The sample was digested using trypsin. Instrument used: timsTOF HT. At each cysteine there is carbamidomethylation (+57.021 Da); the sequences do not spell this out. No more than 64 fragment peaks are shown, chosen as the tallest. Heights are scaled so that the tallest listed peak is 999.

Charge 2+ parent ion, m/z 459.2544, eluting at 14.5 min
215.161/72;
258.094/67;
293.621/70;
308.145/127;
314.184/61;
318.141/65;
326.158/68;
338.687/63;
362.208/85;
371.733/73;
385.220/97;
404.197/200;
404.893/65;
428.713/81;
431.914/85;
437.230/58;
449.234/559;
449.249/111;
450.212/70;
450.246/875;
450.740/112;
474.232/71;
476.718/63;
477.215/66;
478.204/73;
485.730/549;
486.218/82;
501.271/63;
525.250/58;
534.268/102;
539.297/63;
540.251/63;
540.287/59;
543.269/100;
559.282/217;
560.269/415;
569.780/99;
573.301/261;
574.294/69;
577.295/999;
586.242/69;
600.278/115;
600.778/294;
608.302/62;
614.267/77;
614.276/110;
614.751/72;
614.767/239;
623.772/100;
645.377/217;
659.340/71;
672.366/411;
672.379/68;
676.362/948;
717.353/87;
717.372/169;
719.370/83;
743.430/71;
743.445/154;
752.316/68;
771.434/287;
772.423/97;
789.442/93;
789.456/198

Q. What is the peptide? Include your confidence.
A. QLVQSTGGK
Probability: 98%

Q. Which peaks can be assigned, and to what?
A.
* 362.208 = y4+
* 449.234 = y5+ +S
* 577.295 = y6+ +Q
* 676.362 = y7+ +V
* 338.687 = y7++
* 789.442 = y8+ +L
* 559.282 = y6-H2O+
* 560.269 = y6-NH3+
* 659.340 = y7-NH3+
* 771.434 = y8-H2O+
* 772.423 = y8-NH3+
* 450.246 = parent-H2O++
* 450.740 = parent-NH3++

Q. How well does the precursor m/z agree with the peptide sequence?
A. The calculated m/z is 459.2562, so the error is -3.9 ppm.

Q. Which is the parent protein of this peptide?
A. Small ribosomal subunit protein eS27 (rps27e, A0ABY6HP28), residues 47 to 55.

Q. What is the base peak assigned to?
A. Assignment for m/z 577.295: y6+, i.e. the last 6 residues (QSTGGK), charge 1+.